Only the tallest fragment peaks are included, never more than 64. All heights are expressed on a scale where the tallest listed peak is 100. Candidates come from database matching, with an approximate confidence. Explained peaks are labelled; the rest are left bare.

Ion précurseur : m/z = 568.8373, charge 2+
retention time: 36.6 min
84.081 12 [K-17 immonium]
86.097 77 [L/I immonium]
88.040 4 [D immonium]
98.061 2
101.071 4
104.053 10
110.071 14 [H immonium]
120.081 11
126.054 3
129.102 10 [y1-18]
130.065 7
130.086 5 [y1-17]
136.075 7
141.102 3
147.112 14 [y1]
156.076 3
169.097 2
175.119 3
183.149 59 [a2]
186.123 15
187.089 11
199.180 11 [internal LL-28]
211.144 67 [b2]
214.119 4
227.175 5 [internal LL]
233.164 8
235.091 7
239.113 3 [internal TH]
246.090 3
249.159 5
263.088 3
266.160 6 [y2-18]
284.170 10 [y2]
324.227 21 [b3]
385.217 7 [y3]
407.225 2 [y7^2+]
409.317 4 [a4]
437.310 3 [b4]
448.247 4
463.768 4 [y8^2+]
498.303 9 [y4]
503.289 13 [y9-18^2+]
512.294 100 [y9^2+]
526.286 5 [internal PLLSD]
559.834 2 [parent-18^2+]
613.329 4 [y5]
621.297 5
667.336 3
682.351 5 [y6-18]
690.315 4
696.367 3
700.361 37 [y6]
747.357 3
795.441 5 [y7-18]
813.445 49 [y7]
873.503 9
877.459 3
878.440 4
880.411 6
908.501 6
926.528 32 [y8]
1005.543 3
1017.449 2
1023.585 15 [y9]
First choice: IPLLSDLTHK
Estimated confidence: 99%
PTMs: none; Chemical formula: C52H89N13O15; Monoisotopic mass: 1135.6601 Da; Bond coverage: 9 of 9; Protein match: thioredoxin-dependent peroxiredoxin (NEZAVI_LOCUS15086, A0A9P0HSS7); Protein positions: 148-157; Organism: Nezara viridula; Precursor neutral mass: 1135.660 Da; Order not shown by the fragments: none

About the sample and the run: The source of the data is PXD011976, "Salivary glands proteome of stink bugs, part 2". Derived from Nezara viridula. For digestion, trypsin was used. MS used: Q Exactive Plus.